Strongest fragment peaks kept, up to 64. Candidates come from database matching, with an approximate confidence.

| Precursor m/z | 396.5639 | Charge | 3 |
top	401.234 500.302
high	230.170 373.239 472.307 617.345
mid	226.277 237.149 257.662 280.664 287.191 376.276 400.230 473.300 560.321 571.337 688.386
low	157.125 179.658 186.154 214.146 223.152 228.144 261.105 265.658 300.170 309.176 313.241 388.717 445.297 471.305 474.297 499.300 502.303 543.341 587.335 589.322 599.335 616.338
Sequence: (tmt)-GNVAGDS(-h2o)K(tmt)
Est. probability: 0.85
Other possibilities: (tmt)-GNVAGD(-h2o)SK(tmt) (confidence 0.05)
The fragments leave the site open.
Mods: a TMT 6/10/11-plex tag on the N-terminus, dehydration on S7 and a TMT 6/10/11-plex tag on K8
Formula: C45[13C]8H88N12[15N]2O16
Backbone bonds with an ion: 7 of 7
Fragment annotation (best match): 214.146 (y2-H2O^2), 223.152 (y2^2), 230.170 (intact tag), 280.664 (y3^2), 287.191 (b1), 300.170 (y4-H2O^2), 309.176 (y4^2), 373.239 (a2), 376.276 (y1), 401.234 (b2), 445.297 (y2), 472.307 (a3), 500.302 (b3), 543.341 (a4), 560.321 (y3), 571.337 (b4), 599.335 (y4-H2O), 617.345 (y4), 688.386 (y5)

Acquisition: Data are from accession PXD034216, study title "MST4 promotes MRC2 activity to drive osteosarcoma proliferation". The sample originates from Homo sapiens. Conditions of this sample: strain: SaOS-2; material: osteosarcoma cells; tmt mix: MST4 overexpression and empty vector control, three replicates each. Cleaved with trypsin. Which instrument and fragmentation? Orbitrap Fusion and HCD.